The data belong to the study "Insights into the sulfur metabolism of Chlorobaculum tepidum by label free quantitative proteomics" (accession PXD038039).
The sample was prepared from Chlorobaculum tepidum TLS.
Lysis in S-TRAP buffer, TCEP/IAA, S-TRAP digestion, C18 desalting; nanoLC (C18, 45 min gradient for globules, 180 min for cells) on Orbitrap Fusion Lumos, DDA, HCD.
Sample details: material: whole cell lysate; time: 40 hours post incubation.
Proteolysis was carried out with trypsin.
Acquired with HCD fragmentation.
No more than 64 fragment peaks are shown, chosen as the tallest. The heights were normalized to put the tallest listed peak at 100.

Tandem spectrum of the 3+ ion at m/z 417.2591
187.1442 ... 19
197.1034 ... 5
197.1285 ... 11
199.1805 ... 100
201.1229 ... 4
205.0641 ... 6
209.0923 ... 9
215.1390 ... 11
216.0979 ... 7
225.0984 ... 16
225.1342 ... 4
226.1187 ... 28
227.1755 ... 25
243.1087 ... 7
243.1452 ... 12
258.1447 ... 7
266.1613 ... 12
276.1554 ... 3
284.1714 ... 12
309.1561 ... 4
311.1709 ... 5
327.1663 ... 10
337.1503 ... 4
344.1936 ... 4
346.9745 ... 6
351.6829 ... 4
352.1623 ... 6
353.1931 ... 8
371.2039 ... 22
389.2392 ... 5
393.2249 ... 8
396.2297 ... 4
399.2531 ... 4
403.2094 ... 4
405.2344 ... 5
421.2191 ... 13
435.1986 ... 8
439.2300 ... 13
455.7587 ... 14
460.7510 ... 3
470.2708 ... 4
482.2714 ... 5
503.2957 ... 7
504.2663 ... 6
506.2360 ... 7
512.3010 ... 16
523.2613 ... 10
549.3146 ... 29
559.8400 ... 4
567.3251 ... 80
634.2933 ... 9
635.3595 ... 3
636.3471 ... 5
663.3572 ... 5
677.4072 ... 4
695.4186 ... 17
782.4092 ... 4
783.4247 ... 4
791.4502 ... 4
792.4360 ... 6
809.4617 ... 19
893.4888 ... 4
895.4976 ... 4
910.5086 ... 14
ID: LLLTNKPVSHK [confident, 99%]
Modified residues: none; Molecular formula: C57H100N16O15; Calculated mass: 1248.7554 Da; Error: +0.1 ppm; Matched intensity: 71%; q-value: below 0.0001
Annotated peaks: y2 +HK at 284.1714, y3 +S at 371.2039, y4 +V at 470.2708, y5 +P at 567.3251, y6 +K at 695.4186, y7 +N at 809.4617, y7++ at 405.2344, y8 +T at 910.5086, y8++ at 455.7587, y9++ +L at 512.3010, b2 +LL at 227.1755, y2-H2O at 266.1613, y3-H2O at 353.1931, y5-H2O at 549.3146, y6-H2O at 677.4072, y7-H2O at 791.4502, y7-NH3 at 792.4360, y7-H2O++ at 396.2297, y8-NH3 at 893.4888, y9-H2O++ at 503.2957, y10-H2O++ at 559.8400, a2 at 199.1805, internal LT-CO at 187.1442, internal SH-CO at 197.1034, internal PV at 197.1285, internal LT at 215.1390, internal TN at 216.0979, internal SH at 225.0984, internal NK at 243.1452, internal TNK at 344.1936, internal PVSH at 421.2191